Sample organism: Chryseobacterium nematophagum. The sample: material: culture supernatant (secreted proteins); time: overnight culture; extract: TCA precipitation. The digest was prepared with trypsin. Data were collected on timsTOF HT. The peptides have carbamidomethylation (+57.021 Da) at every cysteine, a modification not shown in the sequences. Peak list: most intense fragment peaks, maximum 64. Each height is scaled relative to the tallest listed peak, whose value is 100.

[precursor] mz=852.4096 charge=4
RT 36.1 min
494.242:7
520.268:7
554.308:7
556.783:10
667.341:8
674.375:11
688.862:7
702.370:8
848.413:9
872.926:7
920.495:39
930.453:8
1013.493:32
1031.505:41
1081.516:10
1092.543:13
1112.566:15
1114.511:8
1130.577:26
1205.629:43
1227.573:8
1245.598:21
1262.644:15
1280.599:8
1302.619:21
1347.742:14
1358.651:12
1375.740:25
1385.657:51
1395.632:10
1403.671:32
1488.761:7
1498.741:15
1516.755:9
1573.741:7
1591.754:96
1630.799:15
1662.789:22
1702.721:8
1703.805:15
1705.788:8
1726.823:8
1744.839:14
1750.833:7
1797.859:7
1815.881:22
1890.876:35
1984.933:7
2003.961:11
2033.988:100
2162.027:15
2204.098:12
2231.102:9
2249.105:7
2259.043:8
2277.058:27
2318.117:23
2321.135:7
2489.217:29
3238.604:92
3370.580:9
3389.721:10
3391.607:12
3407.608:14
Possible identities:
- SHLNHINNTVDGTINNAPVDFNNTHFSTANK [strong, 95%]
Modified residues: none | Elemental formula: C145H220N46O50 | Calculated mass: 3405.6086 Da | Precursor error: +0.2 ppm | Intensity explained: 54% | Backbone bonds with an ion: 16 of 30
Explained peaks: y14 1591.754 | b13-H2O 1385.657 | b9 1031.505 | y17 1890.876 | b13 1403.671 | b9-H2O 1013.493 | y21 2277.058 | b10 1130.577 | b17 1815.881 | y15 1662.789 | b11 1245.598 | b12 1302.619 | precursor++ 1703.805 | y20 2162.027 | b14-H2O 1498.741 | b10-H2O 1112.566 | b15 1630.799 | b16 1744.839 | y18 2003.961 | a6 674.375 | b10-H2O++ 556.783 | y20++ 1081.516 | y12 1395.632 | b14 1516.755 | y11 1280.599 | b6 702.370 | b8 930.453 | y21-H2O 2259.043 | y6 667.341 | b16-H2O 1726.823 | b29++ 1573.741 | a14 1488.761 | b16++ 872.926 | b17-H2O 1797.859 | y5 520.268